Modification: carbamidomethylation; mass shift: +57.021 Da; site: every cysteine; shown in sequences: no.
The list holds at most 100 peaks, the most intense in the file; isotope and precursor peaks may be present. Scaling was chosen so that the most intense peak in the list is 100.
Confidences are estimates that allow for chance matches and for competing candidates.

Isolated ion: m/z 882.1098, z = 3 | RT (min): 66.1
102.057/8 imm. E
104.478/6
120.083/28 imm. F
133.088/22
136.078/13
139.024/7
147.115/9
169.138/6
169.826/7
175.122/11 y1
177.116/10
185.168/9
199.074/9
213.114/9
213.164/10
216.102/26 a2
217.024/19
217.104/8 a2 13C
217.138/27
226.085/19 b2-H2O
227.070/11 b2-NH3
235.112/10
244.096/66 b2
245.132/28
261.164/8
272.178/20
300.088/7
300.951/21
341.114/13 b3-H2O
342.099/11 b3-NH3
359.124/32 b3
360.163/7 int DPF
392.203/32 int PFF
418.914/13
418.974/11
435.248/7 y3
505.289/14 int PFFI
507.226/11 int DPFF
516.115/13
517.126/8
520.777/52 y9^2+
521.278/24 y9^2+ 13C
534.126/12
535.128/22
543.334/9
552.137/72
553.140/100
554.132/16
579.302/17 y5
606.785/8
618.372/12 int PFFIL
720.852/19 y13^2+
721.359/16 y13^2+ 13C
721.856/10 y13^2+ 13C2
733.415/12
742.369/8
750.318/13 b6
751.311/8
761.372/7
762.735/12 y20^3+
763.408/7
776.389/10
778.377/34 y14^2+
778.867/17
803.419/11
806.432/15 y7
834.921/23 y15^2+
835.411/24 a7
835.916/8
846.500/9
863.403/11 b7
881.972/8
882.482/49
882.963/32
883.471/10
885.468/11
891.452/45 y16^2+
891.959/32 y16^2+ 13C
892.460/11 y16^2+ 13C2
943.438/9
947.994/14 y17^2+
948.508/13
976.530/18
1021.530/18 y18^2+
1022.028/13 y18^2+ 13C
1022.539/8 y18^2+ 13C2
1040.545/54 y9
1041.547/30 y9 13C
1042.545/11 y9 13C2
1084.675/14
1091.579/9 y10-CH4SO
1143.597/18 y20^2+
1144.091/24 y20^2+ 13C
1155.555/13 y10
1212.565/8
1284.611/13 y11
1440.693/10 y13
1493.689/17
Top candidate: NEDPFFILLDGVEDPHNLGSIM(ox)R - 99%
Modifications: oxidation on M22
Chemical formula: C117H178N30O38S
Monoisotopic mass: 2643.2639 Da
Intensity explained: 52%
Backbone bonds with an ion: 15 of 22
Observed mass: 2643.308 Da
Order taken from the database: N1-E2, P4-F5, G11-V12, P15-H16, N17-L18, G19-S20, I21-M22

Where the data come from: Experimental condition: material: bacterial cells; medium: meat simulation medium; time: exponential growth phase. The digestion used trypsin. Mass spectrometer: Q Exactive HF-X. Fragmentation method: HCD.